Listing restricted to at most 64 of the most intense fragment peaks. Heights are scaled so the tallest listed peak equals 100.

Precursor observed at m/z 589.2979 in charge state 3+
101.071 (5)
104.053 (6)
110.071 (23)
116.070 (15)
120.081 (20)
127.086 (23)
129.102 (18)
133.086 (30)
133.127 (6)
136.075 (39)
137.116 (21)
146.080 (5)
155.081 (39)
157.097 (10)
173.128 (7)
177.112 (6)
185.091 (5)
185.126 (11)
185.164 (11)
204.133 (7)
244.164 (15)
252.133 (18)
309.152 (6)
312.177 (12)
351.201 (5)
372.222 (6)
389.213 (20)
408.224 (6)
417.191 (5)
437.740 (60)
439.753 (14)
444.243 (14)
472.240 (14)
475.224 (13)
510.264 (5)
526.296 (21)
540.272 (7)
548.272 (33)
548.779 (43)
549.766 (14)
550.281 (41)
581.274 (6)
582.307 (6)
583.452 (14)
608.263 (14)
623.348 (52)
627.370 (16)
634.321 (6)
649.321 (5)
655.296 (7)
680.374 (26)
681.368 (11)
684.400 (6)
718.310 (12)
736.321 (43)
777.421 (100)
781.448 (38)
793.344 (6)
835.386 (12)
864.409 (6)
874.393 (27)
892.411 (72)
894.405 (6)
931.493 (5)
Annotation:
- 204.133: y2
- 372.222: y4
- 526.296: y6
- 623.348: y7
- 312.177: y7++
- 680.374: y8
- 777.421: y9
- 389.213: y9++
- 437.740: y10++
- 931.493: y11
- 157.097: b2
- 351.201: b4
- 408.224: b5
- 649.321: b8
- 835.386: b10
- 892.411: b11
- 874.393: b11-H2O
- 129.102: a2
- 252.133: internal-GPP
- 309.152: internal-GPPG
Suggested sequence: VGPPGPSGN(+0.98)AGPPGPPGPAGK
Chance of being right: 0.99
Mods: deamidation on N9 | Precursor mass error: -4.3 ppm | Intensity explained: 42% | Backbone bonds with an ion: 12 of 20 | Source protein: Collagen alpha-1(I) chain (COL1A1, P02452) | Neutral mass: 1764.872 Da | Residues whose order the peaks leave open: V1-G2, P6-G8, N9-A10, P16-G17, P18-A19, G20-K21

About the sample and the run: Species of origin: Homo sapiens. Experimental condition: material: cultured cells; method: SILAC triplex (light, medium, heavy), Q Exactive HCD DDA; mixed cell types: embryonic stem cells, embryonic stem cell-derived MSC, bone marrow-derived MSC; extract: nuclear protein fraction; fraction: 10. The peptides come from proteins digested with trypsin. Fragmented by HCD.